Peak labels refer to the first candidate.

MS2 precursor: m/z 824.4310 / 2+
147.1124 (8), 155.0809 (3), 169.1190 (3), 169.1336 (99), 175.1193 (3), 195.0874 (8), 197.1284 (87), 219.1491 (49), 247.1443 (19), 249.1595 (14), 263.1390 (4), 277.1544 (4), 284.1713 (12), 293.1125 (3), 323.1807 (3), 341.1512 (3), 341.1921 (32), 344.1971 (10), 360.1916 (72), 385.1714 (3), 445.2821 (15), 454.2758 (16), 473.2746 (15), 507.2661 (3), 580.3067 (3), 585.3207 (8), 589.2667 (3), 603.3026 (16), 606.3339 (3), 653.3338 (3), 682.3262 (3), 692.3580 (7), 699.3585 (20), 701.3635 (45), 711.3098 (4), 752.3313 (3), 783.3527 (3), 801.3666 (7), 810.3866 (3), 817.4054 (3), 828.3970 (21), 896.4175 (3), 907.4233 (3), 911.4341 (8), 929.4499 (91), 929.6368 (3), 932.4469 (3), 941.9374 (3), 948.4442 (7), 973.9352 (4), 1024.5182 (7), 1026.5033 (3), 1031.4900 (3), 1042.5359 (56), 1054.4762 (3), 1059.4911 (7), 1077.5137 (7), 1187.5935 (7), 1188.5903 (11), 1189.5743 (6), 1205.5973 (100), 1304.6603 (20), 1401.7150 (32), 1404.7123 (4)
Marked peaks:
147.1124	y1
284.1713	y2
341.1921	y3
454.2758	y4
585.3207	y5
699.3585	y6
828.3970	y7
929.4499	y8
1042.5359	y9
1205.5973	y10
603.3026	y10 2+
1304.6603	y11
1401.7150	y12
701.3635	y12 2+
247.1443	b2
344.1971	b3
606.3339	b5
323.1807	y3-H2O
682.3262	y6-NH3
810.3866	y7-H2O
911.4341	y8-H2O
1024.5182	y9-H2O
1187.5935	y10-H2O
692.3580	y12-H2O 2+
219.1491	a2
169.1336	int VP-CO
195.0874	int GH
197.1284	int VP
249.1595	int YI-CO
263.1390	int VY
277.1544	int YI
360.1916	int PVY
473.2746	int PVYI
Putative peptide: FVPVYITENMIGHK, probability 99%
Elemental formula: C77H118N18O20S
Calculated monoisotopic mass: 1646.8490 Da
Mass error: -1.0 ppm
Intensity explained: 87%
Species: Bdellovibrio bacteriovorus
Precursor neutral mass: 1646.847 Da
Residues whose order the peaks leave open: F1-V2

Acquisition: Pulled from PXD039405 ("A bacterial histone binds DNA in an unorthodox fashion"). The sample: organism: Bdellovibrio bacteriovorus; material: cells; extract: whole cell extract; method: Q Exactive, HCD, 120 min gradient. Proteolysis was carried out with trypsin. Fragmentation type: HCD.